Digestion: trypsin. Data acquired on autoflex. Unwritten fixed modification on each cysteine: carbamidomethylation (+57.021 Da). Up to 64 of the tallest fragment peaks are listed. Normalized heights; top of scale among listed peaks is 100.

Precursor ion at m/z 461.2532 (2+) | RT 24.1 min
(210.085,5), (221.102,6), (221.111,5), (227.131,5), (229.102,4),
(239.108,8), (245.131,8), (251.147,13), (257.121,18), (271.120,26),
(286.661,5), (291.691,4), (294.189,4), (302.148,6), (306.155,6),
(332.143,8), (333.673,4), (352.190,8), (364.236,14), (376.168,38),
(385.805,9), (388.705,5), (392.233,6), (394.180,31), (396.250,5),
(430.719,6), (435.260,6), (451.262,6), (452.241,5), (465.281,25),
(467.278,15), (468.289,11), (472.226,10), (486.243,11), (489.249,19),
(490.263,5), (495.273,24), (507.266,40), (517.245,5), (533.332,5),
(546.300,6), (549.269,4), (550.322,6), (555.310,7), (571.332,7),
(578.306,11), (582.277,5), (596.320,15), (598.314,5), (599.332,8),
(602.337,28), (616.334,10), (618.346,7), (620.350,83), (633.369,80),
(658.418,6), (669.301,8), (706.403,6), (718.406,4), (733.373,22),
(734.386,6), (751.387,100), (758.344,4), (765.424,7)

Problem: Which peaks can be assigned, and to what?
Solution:
| m/z | ion |
|---|---|
| 257.12 | y2 +TH |
| 394.18 | y3 +H |
| 507.27 | y4 +L |
| 620.35 | y5 +L |
| 751.39 | y6 +M |
| 302.15 | b3 +AVM |
| 239.11 | y2-H2O |
| 376.17 | y3-H2O |
| 489.25 | y4-H2O |
| 245.13 | y4-H2O++ |
| 602.34 | y5-H2O |
| 733.37 | y6-H2O |
| 452.24 | precursor-H2O++ |
| 251.15 | internal LH |
| 465.28 | internal LLHT |
| 495.27 | internal MLLH |

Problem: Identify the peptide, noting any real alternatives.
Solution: AVMLLHTH
Probability correct: 99%